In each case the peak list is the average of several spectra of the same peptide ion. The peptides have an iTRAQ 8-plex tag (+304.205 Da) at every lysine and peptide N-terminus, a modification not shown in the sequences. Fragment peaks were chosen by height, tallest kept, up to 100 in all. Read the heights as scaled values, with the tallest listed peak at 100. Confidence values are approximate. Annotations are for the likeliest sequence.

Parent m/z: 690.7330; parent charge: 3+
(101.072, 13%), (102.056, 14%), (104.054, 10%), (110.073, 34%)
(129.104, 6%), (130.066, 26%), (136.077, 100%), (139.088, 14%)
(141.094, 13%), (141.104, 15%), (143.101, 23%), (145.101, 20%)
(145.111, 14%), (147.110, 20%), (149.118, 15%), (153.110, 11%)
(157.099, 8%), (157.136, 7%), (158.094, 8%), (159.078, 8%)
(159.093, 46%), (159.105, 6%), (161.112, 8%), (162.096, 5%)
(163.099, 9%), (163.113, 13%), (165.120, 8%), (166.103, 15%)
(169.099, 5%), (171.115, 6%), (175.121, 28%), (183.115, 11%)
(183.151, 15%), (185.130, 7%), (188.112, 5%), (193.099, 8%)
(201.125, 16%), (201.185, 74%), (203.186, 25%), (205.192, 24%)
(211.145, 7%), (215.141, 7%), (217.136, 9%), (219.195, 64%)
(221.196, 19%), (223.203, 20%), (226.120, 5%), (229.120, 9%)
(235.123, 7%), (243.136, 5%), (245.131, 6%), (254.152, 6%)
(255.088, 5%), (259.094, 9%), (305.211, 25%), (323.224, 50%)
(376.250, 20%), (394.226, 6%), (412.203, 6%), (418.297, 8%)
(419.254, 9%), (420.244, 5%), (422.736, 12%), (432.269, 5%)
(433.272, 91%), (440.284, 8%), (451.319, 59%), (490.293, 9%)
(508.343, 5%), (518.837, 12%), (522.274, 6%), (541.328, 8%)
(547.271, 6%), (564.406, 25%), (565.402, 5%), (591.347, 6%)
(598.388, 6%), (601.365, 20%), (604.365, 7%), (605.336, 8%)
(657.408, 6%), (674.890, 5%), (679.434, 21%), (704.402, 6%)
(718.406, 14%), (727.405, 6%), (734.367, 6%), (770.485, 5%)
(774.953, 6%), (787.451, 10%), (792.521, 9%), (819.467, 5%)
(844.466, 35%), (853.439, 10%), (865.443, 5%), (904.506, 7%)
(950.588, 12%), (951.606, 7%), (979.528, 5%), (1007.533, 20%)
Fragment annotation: Q immonium 101.072, Y immonium 136.077, W immonium 159.093, whole tag 305.211, PAWG internal 412.203, b1 433.272, y1 451.319, y2 564.406, y2+i 565.402, b3 601.365, y3 679.434, b4 787.451, y4 792.521, y12(2+) 819.467, b5 844.466, y6 950.588, y6+i 951.606, a6 979.528, b6 1007.533
Proposed sequence: QPAWGYISALDLK (very strong)
Mods: only the fixed ones; Formula: C83[13C]14H152N22[15N]2O25; Calculated mass: 2069.1771 Da; Intensity explained: 34%; Protein: Quinoprotein glucose dehydrogenase (gcd, P15877)

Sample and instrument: The sample comes from Escherichia coli. These are HCD spectra.